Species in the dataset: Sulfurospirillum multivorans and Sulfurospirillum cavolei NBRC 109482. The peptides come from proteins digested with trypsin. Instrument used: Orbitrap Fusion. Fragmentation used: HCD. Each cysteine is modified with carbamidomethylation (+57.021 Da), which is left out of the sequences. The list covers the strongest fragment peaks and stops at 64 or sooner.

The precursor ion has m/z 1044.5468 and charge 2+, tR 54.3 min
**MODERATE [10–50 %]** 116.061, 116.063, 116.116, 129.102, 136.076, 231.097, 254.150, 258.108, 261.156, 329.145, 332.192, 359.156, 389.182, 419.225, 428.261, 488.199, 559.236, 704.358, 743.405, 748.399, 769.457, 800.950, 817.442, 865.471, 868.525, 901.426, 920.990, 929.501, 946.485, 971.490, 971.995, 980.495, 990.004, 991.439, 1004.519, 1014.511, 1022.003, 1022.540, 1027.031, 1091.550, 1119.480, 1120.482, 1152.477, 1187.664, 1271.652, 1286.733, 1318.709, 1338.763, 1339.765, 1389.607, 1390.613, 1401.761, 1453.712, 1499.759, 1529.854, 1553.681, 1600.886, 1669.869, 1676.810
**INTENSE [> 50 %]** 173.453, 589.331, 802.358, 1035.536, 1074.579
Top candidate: TEQEAKDVIKELDGLSGQK - 99%
Elemental formula: C88H150N24O34
Mass error: +2.1 ppm
Matched intensity: 65%
Bond coverage: 15 of 18
Protein's organism: Sulfurospirillum multivorans
Order taken from the database: T1-E2, G14-L15, G17-Q18
Peaks accounted for:
589.331: y6
1035.536: precursor-H2O²⁺
1074.579: y10
802.358: b7
1401.761: y13
419.225: y4
901.426: b8
929.501: y17²⁺
1499.759: b13
800.950: y15²⁺
946.485: y9
1187.664: y11
1014.511: b9
817.442: y8
1286.733: y12
920.990: y17-NH3²⁺
971.995: b18²⁺ 13C
129.102: y1-H2O
559.236: b5
332.192: y3
488.199: b4
704.358: y7
359.156: b3
1271.652: b11
1529.854: y14
971.490: b18²⁺
329.145: internal QEA
258.108: internal EQ
865.471: y16²⁺
231.097: b2
1600.886: y15
1669.869: b15